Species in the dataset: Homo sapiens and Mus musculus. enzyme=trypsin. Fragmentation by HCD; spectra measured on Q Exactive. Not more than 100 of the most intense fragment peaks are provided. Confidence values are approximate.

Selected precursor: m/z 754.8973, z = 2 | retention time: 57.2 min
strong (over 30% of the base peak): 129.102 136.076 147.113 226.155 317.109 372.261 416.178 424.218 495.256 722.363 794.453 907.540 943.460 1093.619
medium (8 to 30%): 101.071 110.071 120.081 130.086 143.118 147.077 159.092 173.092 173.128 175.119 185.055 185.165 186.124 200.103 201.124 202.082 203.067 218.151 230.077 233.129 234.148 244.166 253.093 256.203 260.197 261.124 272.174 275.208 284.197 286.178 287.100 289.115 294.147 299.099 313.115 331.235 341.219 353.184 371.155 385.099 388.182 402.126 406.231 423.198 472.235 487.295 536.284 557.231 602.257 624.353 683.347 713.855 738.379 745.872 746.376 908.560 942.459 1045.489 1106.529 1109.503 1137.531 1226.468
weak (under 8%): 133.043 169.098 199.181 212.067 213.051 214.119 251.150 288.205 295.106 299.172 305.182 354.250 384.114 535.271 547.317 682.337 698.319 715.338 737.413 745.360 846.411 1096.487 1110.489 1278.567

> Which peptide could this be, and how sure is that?
1. DSNVWIGLHDPKK [very strong]

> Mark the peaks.
110.071  imm H
129.102  y1-18
130.086  y1-17
147.113  y1
159.092  imm W
185.055  b2-18
203.067  b2
275.208  y2
284.197  internal IGL
289.115  a3
299.099  b3-18
317.109  b3
354.250  y3-18
372.261  y3
388.182  a4
416.178  b4
423.198  internal GLHD
547.317  y9(2+)
602.257  b5
624.353  y5
698.319  b6-17
715.338  b6
746.376  precursor-17(2+)
794.453  y7
907.540  y8
1093.619  y9
1137.531  b10

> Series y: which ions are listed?
y1, y2, y3, y5, y7, y8 and y9.